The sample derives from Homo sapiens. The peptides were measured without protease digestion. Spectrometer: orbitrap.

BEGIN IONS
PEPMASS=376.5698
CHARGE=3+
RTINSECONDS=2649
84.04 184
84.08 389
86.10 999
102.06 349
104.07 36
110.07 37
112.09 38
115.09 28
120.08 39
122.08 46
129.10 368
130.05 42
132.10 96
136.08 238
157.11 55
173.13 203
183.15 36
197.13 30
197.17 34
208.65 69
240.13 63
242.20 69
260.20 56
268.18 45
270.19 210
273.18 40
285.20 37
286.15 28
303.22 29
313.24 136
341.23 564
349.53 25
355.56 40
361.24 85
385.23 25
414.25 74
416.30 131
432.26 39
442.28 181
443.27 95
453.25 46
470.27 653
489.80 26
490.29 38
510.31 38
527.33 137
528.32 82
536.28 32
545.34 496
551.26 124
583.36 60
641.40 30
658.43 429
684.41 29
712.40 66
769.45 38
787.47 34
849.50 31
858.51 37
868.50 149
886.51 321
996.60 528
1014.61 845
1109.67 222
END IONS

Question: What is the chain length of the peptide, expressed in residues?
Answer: The peptide is 9 residues long.

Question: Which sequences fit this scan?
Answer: RLAELERKL [confident]

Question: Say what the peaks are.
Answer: 86.10: imm. L/I, 470.27: b4, 341.23: b3, 996.60: b8, 545.34: y4, 658.43: y5, 84.08: imm. K-NH3, 102.06: imm. E, 270.19: b2, 84.04: imm. E-H2O, 442.28: a4, 868.50: b7, 527.33: y4-H2O, 313.24: a3, 416.30: y3, 132.10: y1, 528.32: y4-NH3, 414.25: internal ERK, 242.20: a2, 208.65: y3^2, 712.40: b6, 583.36: b5, 260.20: y2, 453.25: b4-NH3, 273.18: y4^2, 769.45: y6-H2O, 112.09: imm. R-NH3, 490.29: b8-NH3^2, 285.20: internal RK, 858.51: y7, 787.47: y6, 641.40: y5-NH3, 684.41: a6, 286.15: internal ER, 489.80: b8-H2O^2, 385.23: y6-H2O^2

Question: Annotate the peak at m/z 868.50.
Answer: Peak m/z 868.50 -> b7: the first 7 residues (RLAELER), charge 1+.

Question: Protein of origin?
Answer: F-box only protein 28 (FBXO28, Q9NVF7), residues 316 to 324.

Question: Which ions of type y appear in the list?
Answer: y1, y2, y3, y4, y5, y6 and y7.